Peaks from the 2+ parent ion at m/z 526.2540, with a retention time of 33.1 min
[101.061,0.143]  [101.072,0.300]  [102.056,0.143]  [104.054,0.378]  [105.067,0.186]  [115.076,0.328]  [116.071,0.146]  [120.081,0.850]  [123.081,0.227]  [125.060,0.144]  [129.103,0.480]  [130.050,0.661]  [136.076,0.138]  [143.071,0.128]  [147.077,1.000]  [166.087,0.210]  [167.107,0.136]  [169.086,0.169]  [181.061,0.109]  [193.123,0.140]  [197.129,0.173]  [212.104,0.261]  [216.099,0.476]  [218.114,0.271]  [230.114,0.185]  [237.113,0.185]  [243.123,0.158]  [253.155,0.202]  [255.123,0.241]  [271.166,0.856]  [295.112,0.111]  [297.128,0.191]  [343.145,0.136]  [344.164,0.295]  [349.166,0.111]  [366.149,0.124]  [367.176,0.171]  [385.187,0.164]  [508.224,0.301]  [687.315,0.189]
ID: SQQPVM(ox)FAQ
Confidence in the match: good, 95%
Molecular formula: C45H70N12O15S | Precursor mass error: +12.4 ppm | Backbone bonds with an ion: 4 of 8 | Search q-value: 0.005 | Species: Mus musculus | Precursor neutral mass: 1050.493 Da
Explained peaks:
mz,ion
147.08,y1
120.08,imm F
130.05,y1-NH3
216.10,b2
104.05,imm M
101.07,imm Q
344.16,int PVM(ox)
218.11,y2
687.32,b6
366.15,int M(ox)FA

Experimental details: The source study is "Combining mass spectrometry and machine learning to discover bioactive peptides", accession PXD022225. Sample from Mus musculus. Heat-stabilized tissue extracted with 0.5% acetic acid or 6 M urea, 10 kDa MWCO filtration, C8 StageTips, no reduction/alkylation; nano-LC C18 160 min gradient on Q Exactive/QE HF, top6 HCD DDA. The sample: material: brain; strain: C57BL/KS; genotype: Lepr db/+; health: lean control; time: age 15 weeks. There was no protease digestion in this experiment. Fragmentation = HCD.